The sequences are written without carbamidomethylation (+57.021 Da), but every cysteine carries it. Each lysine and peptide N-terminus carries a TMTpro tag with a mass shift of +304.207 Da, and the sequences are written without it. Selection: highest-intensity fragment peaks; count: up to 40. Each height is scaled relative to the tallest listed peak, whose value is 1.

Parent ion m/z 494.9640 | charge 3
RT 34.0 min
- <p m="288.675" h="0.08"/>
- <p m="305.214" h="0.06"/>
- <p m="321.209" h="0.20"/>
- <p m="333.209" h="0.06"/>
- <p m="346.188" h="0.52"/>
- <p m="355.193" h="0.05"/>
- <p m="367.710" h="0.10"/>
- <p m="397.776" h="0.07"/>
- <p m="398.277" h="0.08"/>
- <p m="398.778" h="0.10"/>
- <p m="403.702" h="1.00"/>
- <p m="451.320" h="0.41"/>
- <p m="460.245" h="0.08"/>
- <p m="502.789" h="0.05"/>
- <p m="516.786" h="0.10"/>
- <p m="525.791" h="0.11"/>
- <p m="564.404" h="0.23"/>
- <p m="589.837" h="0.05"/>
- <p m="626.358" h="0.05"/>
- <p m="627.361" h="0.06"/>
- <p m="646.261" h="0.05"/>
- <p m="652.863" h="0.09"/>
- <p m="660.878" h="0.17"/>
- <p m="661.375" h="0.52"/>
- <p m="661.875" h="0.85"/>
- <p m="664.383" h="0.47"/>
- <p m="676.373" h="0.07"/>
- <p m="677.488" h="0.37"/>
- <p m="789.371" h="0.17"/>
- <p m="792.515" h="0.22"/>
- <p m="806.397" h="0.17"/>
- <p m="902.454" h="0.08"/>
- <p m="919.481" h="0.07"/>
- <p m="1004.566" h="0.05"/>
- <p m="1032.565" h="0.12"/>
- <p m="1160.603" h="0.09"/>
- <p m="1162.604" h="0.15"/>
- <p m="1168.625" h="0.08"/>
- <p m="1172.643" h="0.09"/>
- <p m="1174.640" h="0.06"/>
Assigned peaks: 451.320 y1 +K | 564.404 y2 +I | 677.488 y3 +I | 792.515 y4 +D | 288.675 b2(2+) +RD | 346.188 b3(2+) +D | 806.397 b4 +D | 403.702 b4(2+) | 919.481 b5 +I | 460.245 b5(2+) | 1032.565 b6 +I | 516.786 b6(2+) | 1004.566 y6-H2O | 789.371 b4-NH3 | 902.454 b5-NH3 | 305.214 whole tag
ID: RDDDIIK
Match confidence: 0.99
Modifications: only the fixed ones
Elemental formula: C52[13C]14H113N13[15N]4O20
Precursor error: +0.2 ppm
Bond coverage: 5 of 6
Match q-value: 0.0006
Residues whose order the peaks leave open: R1-D2

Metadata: The sample material stems from Mus musculus. The digestion used trypsin. The method of fragmentation was HCD.